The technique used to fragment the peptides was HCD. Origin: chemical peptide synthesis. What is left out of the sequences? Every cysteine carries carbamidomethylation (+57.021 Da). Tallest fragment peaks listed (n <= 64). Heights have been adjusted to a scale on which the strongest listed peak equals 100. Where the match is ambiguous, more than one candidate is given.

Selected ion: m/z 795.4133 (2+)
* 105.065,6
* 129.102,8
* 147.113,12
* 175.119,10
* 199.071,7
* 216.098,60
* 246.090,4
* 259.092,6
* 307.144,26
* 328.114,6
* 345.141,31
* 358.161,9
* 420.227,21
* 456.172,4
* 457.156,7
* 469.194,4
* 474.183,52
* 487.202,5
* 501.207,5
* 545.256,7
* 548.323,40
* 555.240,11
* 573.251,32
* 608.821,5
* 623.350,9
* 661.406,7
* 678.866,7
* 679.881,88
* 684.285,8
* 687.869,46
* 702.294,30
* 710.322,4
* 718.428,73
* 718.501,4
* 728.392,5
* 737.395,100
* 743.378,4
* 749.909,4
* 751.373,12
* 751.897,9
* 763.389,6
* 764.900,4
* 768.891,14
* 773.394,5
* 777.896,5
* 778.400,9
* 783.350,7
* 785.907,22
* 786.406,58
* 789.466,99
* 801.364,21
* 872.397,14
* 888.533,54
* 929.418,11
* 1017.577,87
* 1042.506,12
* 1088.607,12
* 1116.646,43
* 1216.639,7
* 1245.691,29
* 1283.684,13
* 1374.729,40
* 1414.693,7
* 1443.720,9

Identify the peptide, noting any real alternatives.
SQEEVEVAGIKLCK, probability 0.99

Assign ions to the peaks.
| m/z | ion |
|---|---|
| 129.10 | y1-H2O |
| 147.11 | y1 |
| 199.07 | b2-NH3 |
| 216.10 | b2 |
| 259.09 | internal EE |
| 307.14 | y2 |
| 328.11 | b3-NH3 |
| 345.14 | b3 |
| 358.16 | internal EEV |
| 420.23 | y3 |
| 456.17 | b4-H2O |
| 457.16 | b4-NH3 |
| 474.18 | b4 |
| 487.20 | internal EEVE |
| 545.26 | a5 |
| 548.32 | y4 |
| 555.24 | b5-H2O |
| 573.25 | b5 |
| 623.35 | y11^2+ |
| 661.41 | y5 |
| 678.87 | y12-H2O^2+ |
| 684.29 | b6-H2O |
| 687.87 | y12^2+ |
| 702.29 | b6 |
| 718.43 | y6 |
| 743.38 | y13-NH3^2+ |
| 751.90 | y13^2+ |
| 783.35 | b7-H2O |
| 786.41 | precursor-H2O^2+ |
| 789.47 | y7 |
| 801.36 | b7 |
| 872.40 | b8 |
| 888.53 | y8 |
| 929.42 | b9 |
| 1017.58 | y9 |
| 1042.51 | b10 |
| 1116.65 | y10 |
| 1245.69 | y11 |
| 1283.68 | b12 |
| 1374.73 | y12 |
| 1443.72 | b13 |

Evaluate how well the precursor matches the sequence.
The calculated m/z equals 795.4138; accordingly, the error equals -0.6 ppm.

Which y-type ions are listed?
y1, y2, y3, y4, y5, y6, y7, y8, y9, y10, y11, y12 and y13.